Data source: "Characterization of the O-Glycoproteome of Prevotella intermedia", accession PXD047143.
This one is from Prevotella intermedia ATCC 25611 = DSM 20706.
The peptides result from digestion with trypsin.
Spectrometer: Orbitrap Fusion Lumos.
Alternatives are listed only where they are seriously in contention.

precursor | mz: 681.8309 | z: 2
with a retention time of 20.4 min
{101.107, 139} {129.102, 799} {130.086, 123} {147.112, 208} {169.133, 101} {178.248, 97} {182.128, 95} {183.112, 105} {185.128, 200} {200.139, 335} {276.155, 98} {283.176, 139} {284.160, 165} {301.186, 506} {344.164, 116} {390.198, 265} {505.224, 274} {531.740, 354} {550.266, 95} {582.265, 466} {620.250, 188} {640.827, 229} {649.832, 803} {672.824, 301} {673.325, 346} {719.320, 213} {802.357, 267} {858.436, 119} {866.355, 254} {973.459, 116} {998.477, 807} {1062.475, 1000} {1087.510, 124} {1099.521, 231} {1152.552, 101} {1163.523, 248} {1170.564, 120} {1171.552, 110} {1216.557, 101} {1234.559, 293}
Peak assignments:
147.112 → y1 +K
276.155 → y2 +E
390.198 → y3 +N
505.224 → y4 +D
620.250 → y5 +D
719.320 → y6 +V
866.355 → y7 +M[+15.9949]
1062.475 → y9 +PV
531.740 → y9++
1163.523 → y10 +T
582.265 → y10++
1234.559 → y11 +A
200.139 → b2 +KA
301.186 → b3 +T
858.436 → b8
973.459 → b9 +D
1087.510 → b10 +N
1216.557 → b11 +E
129.102 → y1-H2O
130.086 → y1-NH3
802.357 → y7-CH4SO
998.477 → y9-CH4SO
1099.521 → y10-CH4SO
550.266 → y10-CH4SO++
1170.564 → y11-CH4SO
182.128 → b2-H2O
183.112 → b2-NH3
283.176 → b3-H2O
284.160 → b3-NH3
1152.552 → b11-CH4SO
101.107 → a1
649.832 → precursor-CH4SO++
672.824 → precursor-H2O++
344.164 → int PVM[+15.9949]
673.325 → precursor-H2O++ 13C
Candidates, best first: {"KATPVM[+15.9949]VDDNEK": "99%"}
Chemical formula: C56H95N15O22S
Calculated monoisotopic mass: 1361.6497 Da
Mass error: -1.8 ppm
Matched intensity: 93%
Bond coverage: 10 of 11
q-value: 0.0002
Observed mass: 1361.647 Da
Order not shown by the fragments: P4-V5